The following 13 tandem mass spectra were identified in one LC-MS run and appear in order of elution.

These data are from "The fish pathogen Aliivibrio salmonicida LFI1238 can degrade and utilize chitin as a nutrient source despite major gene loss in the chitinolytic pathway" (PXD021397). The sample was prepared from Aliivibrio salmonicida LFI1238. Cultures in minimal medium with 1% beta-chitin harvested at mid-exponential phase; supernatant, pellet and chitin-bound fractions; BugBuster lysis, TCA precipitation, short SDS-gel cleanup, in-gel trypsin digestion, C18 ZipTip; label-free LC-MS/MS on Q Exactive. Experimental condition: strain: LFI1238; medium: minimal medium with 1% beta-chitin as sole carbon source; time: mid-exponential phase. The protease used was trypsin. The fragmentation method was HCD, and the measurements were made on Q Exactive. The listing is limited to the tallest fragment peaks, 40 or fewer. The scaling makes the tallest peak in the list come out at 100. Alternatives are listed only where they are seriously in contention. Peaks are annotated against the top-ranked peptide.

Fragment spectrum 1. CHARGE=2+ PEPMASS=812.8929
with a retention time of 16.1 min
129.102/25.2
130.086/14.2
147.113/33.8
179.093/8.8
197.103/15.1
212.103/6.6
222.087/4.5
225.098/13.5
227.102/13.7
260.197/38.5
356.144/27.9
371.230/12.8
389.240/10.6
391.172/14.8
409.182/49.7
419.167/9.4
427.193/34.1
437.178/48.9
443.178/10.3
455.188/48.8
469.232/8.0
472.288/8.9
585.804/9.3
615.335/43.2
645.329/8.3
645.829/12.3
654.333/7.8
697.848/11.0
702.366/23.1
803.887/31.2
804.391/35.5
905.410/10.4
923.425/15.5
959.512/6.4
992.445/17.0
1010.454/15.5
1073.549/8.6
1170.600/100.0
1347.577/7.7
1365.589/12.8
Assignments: {"y1-H2O": 129.102, "y1-NH3": 130.086, "y1": 147.113, "internal SH-CO": 197.103, "internal PN": 212.103, "internal SH": 225.098, "internal PE": 227.102, "y2": 260.197, "internal PEE": 356.144, "y3-H2O": 371.230, "y3": 389.240, "a4": 427.193, "b4-H2O": 437.178, "internal SPEE": 443.178, "b4": 455.188, "internal PEEL": 469.232, "y11++": 585.804, "y5": 615.335, "y12-H2O++": 645.329, "y12-H2O++ 13C": 645.829, "y12++": 654.333, "y13++": 697.848, "y6": 702.366, "parent-H2O++": 803.887, "parent-H2O++ 13C": 804.391, "b9-H2O": 905.410, "b9": 923.425, "y9": 959.512, "b10-H2O": 992.445, "b10": 1010.454, "y10": 1073.549, "y11": 1170.600, "b13-H2O": 1347.577, "b13": 1365.589}
Sequence: ETSHPNSGISPEELK
Est. probability: 99%
Alternative assignments: none in contention
PTMs: none; Calculated mass: 1623.7740 Da; Order not shown by the fragments: E1-T2, S7-I9, P11-E12

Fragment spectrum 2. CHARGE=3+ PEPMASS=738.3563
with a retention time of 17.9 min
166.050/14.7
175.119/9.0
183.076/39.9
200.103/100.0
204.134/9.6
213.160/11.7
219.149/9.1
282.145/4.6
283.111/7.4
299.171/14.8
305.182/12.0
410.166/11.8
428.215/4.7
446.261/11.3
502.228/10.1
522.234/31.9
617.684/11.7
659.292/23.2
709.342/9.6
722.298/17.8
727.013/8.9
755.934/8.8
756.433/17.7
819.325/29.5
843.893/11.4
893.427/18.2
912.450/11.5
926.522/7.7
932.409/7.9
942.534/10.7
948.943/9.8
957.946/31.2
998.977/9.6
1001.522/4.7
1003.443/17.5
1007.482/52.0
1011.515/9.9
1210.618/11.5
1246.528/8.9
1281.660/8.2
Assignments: {"b2-NH3": 183.076, "b2": 200.103, "y2": 204.134, "b3-NH3": 282.145, "b3": 299.171, "y3": 305.182, "y7++": 410.166, "b4": 428.215, "y9++": 502.228, "y5": 522.234, "y6": 659.292, "y7": 819.325, "y16++": 843.893, "y17++": 893.427, "y8": 932.409, "y18-H2O++": 948.943, "y18++": 957.946, "y19-NH3++": 998.977, "y9": 1003.443, "y19++": 1007.482, "b12": 1210.618, "y12": 1246.528, "b13": 1281.660}
Sequence: AQVEVARNVGADALC(+57.02)HGC(+57.02)TGK
Est. probability: 99%
Alternative assignments: none in contention
PTMs: carbamidomethylation on C15 and carbamidomethylation on C18; Calculated mass: 2212.0477 Da; Order not shown by the fragments: A1-Q2, A6-V9, G10-D12, G17-C18, G20-K21

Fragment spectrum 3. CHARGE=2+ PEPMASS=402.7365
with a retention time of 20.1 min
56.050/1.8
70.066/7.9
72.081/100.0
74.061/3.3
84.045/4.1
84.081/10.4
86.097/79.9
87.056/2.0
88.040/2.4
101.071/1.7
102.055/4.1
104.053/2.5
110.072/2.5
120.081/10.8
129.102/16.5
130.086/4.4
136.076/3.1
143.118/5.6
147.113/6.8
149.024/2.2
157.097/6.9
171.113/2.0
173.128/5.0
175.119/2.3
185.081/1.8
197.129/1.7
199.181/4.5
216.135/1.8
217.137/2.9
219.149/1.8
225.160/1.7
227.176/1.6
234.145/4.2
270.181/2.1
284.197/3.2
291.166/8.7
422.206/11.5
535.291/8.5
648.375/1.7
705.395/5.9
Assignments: {"V immonium": 72.081, "K-NH3 immonium": 84.081, "L/I immonium": 86.097, "M immonium": 104.053, "a2": 129.102, "y1-NH3": 130.086, "internal GI-CO": 143.118, "y1": 147.113, "b2": 157.097, "internal GI": 171.113, "internal II-CO": 199.181, "y2-H2O": 216.135, "internal II": 227.176, "y2": 234.145, "b3": 270.181, "internal GII": 284.197, "y3": 291.166, "y4": 422.206, "y5": 535.291, "y6": 648.375, "y7": 705.395}
Sequence: VGIIMGSK
Est. probability: 99%
Alternative assignments: none in contention
PTMs: none; Calculated mass: 803.4575 Da; Order not shown by the fragments: none

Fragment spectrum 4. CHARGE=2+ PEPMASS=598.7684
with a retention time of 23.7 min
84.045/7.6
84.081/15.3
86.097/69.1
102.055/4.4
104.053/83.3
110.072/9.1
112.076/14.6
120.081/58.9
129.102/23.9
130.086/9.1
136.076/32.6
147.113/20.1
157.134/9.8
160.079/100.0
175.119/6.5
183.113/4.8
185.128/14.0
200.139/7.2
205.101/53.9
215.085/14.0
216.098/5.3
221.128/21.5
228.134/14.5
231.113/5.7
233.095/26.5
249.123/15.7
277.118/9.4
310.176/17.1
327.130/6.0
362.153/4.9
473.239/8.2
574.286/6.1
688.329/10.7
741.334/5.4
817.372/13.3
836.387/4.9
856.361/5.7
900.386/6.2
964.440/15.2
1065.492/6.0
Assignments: {"E-H2O immonium": 84.045, "K-NH3 immonium": 84.081, "E immonium": 102.055, "M immonium": 104.053, "F immonium": 120.081, "y1-H2O": 129.102, "y1-NH3": 130.086, "Y immonium": 136.076, "y1": 147.113, "a2": 205.101, "b2-H2O": 215.085, "internal NT": 216.098, "internal TF-CO": 221.128, "internal TF-H2O": 231.113, "b2": 233.095, "internal TF": 249.123, "internal FE": 277.118, "y2": 310.176, "b3-H2O": 362.153, "y3": 473.239, "y4": 574.286, "y5": 688.329, "y6": 817.372, "y7": 964.440, "y8": 1065.492}
Sequence: MTFENTYYK
Est. probability: 99%
Alternative assignments: none in contention
PTMs: none; Calculated mass: 1195.5220 Da; Order not shown by the fragments: none

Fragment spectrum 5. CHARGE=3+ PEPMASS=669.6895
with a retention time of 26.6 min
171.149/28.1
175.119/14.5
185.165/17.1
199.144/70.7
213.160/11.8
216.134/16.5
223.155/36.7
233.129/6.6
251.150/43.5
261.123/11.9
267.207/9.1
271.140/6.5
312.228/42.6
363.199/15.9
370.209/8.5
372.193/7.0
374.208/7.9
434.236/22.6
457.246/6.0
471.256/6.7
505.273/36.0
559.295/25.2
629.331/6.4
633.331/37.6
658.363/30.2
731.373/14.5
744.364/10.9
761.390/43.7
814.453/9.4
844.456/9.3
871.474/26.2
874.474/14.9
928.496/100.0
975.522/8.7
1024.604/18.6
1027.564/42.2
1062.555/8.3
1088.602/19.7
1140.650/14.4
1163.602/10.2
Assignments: {"y1": 175.119, "b2": 216.134, "internal PY-CO": 233.129, "internal PY": 261.123, "internal QAA": 271.140, "y3": 363.199, "internal LQQ": 370.209, "y7-H2O++": 372.193, "internal PYI": 374.208, "y4": 434.236, "b5": 471.256, "y5": 505.273, "internal PSAPYI": 629.331, "y6": 633.331, "b7": 731.373, "y7-NH3": 744.364, "y7": 761.390, "b8": 844.456, "y8": 874.474, "y9": 975.522, "y10": 1062.555, "y11": 1163.602}
Sequence: SKPSAPYITSTLQQAASTR
Est. probability: 99%
Alternative assignments: none in contention
PTMs: none; Calculated mass: 2006.0433 Da; Order not shown by the fragments: S1-K2, P3-A5, P6-Y7, S17-T18
Likely co-fragmented peptide: VVIVGGGVVGANAAR/2 at m/z 669.90, with b2 199.144, b3 312.228, y6 559.295, y7 658.363, y9 814.453, y10 871.474, y11 928.496, y12 1027.564, y13 1140.650

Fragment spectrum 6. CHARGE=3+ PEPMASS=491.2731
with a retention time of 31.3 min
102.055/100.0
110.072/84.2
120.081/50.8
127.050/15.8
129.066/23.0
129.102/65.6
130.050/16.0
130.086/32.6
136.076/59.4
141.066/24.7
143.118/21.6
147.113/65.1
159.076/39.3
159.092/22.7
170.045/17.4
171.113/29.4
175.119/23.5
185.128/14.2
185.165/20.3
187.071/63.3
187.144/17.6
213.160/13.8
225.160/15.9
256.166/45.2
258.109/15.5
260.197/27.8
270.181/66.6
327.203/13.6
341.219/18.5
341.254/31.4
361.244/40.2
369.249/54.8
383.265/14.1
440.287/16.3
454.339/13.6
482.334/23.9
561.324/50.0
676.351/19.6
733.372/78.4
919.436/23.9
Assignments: {"E immonium": 102.055, "y1-H2O": 129.102, "y1-NH3": 130.086, "a2": 143.118, "y1": 147.113, "b2": 171.113, "internal GVV": 256.166, "internal AGE": 258.109, "y2": 260.197, "b3": 270.181, "internal VIAG": 341.219, "a4": 341.254, "y3": 361.244, "b4": 369.249, "internal VVIA": 383.265, "a5": 454.339, "b5": 482.334, "y5": 561.324, "y6": 676.351, "y7": 733.372, "y9": 919.436}
Sequence: IGVVIAGEGDAETLK
Est. probability: 99%
Alternative assignments: none in contention
PTMs: none; Calculated mass: 1470.7930 Da; Order not shown by the fragments: I1-G2, G7-E8, A11-E12

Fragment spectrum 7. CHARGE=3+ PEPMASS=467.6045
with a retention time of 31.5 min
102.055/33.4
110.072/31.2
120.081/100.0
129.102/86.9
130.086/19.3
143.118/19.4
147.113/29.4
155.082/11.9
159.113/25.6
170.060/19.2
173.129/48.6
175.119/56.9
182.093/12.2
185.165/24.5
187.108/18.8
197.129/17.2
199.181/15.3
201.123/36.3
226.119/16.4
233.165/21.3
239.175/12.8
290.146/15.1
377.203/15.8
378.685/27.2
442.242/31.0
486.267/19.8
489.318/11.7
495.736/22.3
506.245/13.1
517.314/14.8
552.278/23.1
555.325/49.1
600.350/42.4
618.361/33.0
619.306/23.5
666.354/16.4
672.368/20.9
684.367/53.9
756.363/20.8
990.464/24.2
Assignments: {"E immonium": 102.055, "y1-H2O": 129.102, "y1-NH3": 130.086, "y1": 147.113, "b2-H2O": 182.093, "y3": 377.203, "y4": 506.245}
Sequence: QALLDKIIETEK
Est. probability: 90%
Alternative assignments: none in contention
PTMs: none; Calculated mass: 1399.7922 Da; Order not shown by the fragments: Q1-I8, T10-E11

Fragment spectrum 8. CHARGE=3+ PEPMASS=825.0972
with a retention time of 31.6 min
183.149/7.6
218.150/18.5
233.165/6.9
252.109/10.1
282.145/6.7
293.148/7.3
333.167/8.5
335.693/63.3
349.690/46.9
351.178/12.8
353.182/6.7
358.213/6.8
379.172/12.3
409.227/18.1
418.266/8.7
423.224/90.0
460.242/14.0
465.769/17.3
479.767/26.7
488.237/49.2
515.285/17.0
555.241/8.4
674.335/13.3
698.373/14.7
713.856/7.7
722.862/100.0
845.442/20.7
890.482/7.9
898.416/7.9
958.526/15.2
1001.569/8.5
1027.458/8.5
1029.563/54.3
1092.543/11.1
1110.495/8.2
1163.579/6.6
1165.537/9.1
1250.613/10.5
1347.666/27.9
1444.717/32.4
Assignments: {"y2": 218.150, "b2": 252.109, "internal PPS": 282.145, "b5++": 293.148, "b3-H2O": 333.167, "b6++": 349.690, "b3": 351.178, "internal APPS": 353.182, "internal PIF": 358.213, "y4": 418.266, "b7++": 423.224, "a4": 460.242, "b8++": 479.767, "b4": 488.237, "b9++": 515.285, "internal PPSASD": 555.241, "y13++": 674.335, "b6": 698.373, "y14-H2O++": 713.856, "y14++": 722.862, "b7": 845.442, "y8": 890.482, "b8": 958.526, "a9": 1001.569, "b9": 1029.563, "y10": 1092.543, "y11": 1163.579, "y12": 1250.613, "y13": 1347.666, "y14": 1444.717}
Sequence: HNVHPIFIAPPSASDETLETVAK
Est. probability: 99%
Alternative assignments: none in contention
PTMs: none; Calculated mass: 2472.2649 Da; Order not shown by the fragments: H1-N2, S14-D15, E16-E19, T20-V21, A22-K23

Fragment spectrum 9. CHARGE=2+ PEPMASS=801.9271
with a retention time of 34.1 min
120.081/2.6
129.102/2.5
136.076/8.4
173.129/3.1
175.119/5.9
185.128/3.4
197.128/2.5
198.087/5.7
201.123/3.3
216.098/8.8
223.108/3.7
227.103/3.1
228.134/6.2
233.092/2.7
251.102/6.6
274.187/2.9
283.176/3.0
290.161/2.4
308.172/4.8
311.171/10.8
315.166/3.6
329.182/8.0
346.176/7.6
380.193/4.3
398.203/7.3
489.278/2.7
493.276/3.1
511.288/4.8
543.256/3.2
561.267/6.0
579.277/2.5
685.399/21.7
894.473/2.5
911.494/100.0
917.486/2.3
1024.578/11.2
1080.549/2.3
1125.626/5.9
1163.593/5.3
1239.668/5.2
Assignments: {"Y immonium": 136.076, "internal SI-CO": 173.129, "y1": 175.119, "internal PV": 197.128, "internal NT-H2O": 198.087, "internal SI": 201.123, "internal NT": 216.098, "a2": 223.108, "internal PE": 227.103, "internal IN": 228.134, "b2-H2O": 233.092, "b2": 251.102, "y2": 274.187, "internal INT-H2O": 311.171, "internal SIN": 315.166, "internal INT": 329.182, "b3-H2O": 346.176, "y4": 489.278, "internal PVTNV": 511.288, "b5-H2O": 561.267, "b5": 579.277, "y6": 685.399, "y8-NH3": 894.473, "y8": 911.494, "y9": 1024.578, "y10": 1125.626, "y11": 1239.668}
Sequence: YSINTLPEPVTNVR
Est. probability: 99%
Alternative assignments: none in contention
PTMs: none; Calculated mass: 1601.8413 Da; Order not shown by the fragments: Y1-S2, P7-E8, P9-V10, T11-N12

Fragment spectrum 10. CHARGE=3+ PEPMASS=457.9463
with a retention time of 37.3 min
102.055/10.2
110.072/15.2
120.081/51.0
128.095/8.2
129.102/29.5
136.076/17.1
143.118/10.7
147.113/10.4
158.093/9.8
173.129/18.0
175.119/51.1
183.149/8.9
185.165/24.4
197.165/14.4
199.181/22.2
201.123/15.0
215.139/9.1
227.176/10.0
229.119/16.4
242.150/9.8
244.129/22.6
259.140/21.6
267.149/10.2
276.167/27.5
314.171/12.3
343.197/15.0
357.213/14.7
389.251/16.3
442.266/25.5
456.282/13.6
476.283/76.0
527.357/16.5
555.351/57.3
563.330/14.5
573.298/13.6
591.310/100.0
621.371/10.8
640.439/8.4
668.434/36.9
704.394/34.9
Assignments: {"y1-NH3": 158.093, "internal SI-CO": 173.129, "y1": 175.119, "internal IL-CO": 199.181, "internal SI": 201.123, "internal IT": 215.139, "internal IL": 227.176, "internal LD": 229.119, "b2": 244.129, "y2-NH3": 259.140, "y2": 276.167, "internal DVV": 314.171, "b3": 343.197, "y3": 389.251, "b4": 442.266, "y4": 476.283, "a5": 527.357, "b5": 555.351, "y5-H2O": 573.298, "y5": 591.310, "a6": 640.439, "b6": 668.434, "y6": 704.394}
Sequence: KDVVILLDSITR
Est. probability: 99%
Alternative assignments: none in contention
PTMs: none; Calculated mass: 1370.8133 Da; Order not shown by the fragments: K1-D2

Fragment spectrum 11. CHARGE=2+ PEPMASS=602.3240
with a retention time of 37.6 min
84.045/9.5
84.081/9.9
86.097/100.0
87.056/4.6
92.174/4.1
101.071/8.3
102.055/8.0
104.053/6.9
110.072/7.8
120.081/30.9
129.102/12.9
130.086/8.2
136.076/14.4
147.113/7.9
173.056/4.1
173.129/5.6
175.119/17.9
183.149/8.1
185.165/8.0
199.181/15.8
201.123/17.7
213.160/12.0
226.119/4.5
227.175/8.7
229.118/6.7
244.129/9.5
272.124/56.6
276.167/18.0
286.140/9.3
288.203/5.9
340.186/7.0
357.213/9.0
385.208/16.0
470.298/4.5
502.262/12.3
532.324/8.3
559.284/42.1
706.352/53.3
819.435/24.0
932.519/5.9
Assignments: {"E-H2O immonium": 84.045, "L/I immonium": 86.097, "E immonium": 102.055, "F immonium": 120.081, "b2": 173.056, "y1": 175.119, "internal VL-CO": 185.165, "internal LL-CO": 199.181, "internal VL": 213.160, "internal LL": 227.175, "a3": 244.129, "b3": 272.124, "y2": 276.167, "a4": 357.213, "b4": 385.208, "y4": 502.262, "y5": 559.284, "y6": 706.352, "y7": 819.435, "y8": 932.519}
Sequence: GDVLLFGPETR
Est. probability: 99%
Alternative assignments: none in contention
PTMs: none; Calculated mass: 1202.6295 Da; Order not shown by the fragments: G1-D2, P8-E9

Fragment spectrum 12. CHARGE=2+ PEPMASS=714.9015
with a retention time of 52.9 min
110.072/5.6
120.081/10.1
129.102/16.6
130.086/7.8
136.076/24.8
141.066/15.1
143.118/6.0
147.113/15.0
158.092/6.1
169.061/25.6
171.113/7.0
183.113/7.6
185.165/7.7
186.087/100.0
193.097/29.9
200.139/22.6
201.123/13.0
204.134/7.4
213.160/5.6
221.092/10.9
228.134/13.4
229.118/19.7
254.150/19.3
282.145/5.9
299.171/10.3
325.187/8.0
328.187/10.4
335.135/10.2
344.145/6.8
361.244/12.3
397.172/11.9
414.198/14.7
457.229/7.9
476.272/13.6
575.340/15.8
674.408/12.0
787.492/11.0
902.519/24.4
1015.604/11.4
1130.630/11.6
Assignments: {"y1-H2O": 129.102, "y1-NH3": 130.086, "y1": 147.113, "a2": 158.092, "b2-NH3": 169.061, "internal LV-CO": 185.165, "b2": 186.087, "internal NL-CO": 200.139, "internal LD-CO": 201.123, "internal LV": 213.160, "internal NL": 228.134, "internal LD": 229.118, "b3-NH3": 282.145, "b3": 299.171, "internal DLV": 328.187, "internal DID": 344.145, "y3": 361.244, "b4-NH3": 397.172, "b4": 414.198, "internal LDID": 457.229, "y4": 476.272, "y5": 575.340, "y6": 674.408, "y7": 787.492, "y8": 902.519, "y9": 1015.604, "y10": 1130.630}
Sequence: ANLDIDLVVDTLK
Est. probability: 99%
Alternative assignments: none in contention
PTMs: none; Calculated mass: 1427.7872 Da; Order not shown by the fragments: A1-N2, T11-L12

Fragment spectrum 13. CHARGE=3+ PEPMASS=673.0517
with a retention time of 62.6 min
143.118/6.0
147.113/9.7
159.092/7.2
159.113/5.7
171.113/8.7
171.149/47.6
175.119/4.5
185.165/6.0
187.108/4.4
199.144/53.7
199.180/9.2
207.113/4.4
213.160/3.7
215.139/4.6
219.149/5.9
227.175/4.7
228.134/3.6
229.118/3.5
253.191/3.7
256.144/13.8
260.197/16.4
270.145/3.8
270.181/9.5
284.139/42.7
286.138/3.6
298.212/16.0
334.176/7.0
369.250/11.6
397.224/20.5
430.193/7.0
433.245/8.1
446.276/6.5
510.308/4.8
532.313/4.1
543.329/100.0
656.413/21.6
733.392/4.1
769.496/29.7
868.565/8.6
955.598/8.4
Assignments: {"internal VA-CO": 143.118, "y1": 147.113, "W immonium": 159.092, "internal SV-CO": 159.113, "internal VA": 171.113, "a2": 171.149, "internal VI-CO": 185.165, "internal SV": 187.108, "b2": 199.144, "internal II-CO": 199.180, "internal VI": 213.160, "internal II": 227.175, "internal GGL": 228.134, "internal LD": 229.118, "internal PW-CO": 256.144, "y2": 260.197, "internal VVA": 270.181, "internal PW": 284.139, "internal GLD": 286.138, "b3": 298.212, "internal VAY": 334.176, "b4": 369.250, "internal IPW": 397.224, "internal VVAY": 433.245, "y3": 446.276, "internal IIPW": 510.308, "b5": 532.313, "y4": 543.329, "y5": 656.413, "b8": 733.392, "y6": 769.496, "y7": 868.565, "y8": 955.598}
Sequence: VVVAYSGGLDTSVIIPWLK
Est. probability: 99%
Alternative assignments: none in contention
PTMs: none; Calculated mass: 2016.1296 Da; Order not shown by the fragments: S6-G8, L9-T11